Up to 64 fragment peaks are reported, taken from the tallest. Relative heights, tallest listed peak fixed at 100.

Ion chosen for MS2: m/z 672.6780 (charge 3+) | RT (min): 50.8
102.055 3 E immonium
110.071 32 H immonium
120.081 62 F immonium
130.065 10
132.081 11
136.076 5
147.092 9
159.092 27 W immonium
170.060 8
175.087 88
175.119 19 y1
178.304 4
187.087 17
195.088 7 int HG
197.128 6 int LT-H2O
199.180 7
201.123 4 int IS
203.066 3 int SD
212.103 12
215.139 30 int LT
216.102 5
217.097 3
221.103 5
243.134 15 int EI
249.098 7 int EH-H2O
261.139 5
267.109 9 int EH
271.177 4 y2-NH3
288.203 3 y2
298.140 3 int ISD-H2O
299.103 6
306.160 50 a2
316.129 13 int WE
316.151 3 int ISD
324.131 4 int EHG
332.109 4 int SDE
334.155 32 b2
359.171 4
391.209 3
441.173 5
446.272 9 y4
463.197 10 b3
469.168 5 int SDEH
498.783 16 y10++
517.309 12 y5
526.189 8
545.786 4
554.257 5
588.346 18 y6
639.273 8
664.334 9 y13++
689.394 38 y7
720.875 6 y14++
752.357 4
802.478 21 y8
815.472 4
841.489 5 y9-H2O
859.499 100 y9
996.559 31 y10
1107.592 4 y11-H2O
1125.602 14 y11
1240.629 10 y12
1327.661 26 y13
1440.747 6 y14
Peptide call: FWEIISDEHGLTAAGTLR
Confidence: 99%
Mods: none; Formula: C91H138N24O28; Theoretical neutral mass: 2015.0112 Da; Precursor mass error: +0.5 ppm; Cleavages seen: 15 of 17; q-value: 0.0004; Protein's organism: Scylla paramamosain; Observed mass: 2015.012 Da; Residues whose order the peaks leave open: F1-W2, G15-T16

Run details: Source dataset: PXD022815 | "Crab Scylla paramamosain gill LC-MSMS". Source species: Scylla paramamosain. Gill proteins extracted with 8 M urea and sonication, cleaned up, separated by SDS-PAGE in five fractions, in-gel trypsin digestion, fractions pooled; C18 nanoLC with 194 min gradient on Orbitrap Fusion Lumos, DDA HCD; MaxQuant LFQ. Protein cleavage by trypsin. The peptide ions were fragmented by HCD; the mass spectrometer was Orbitrap Fusion Lumos.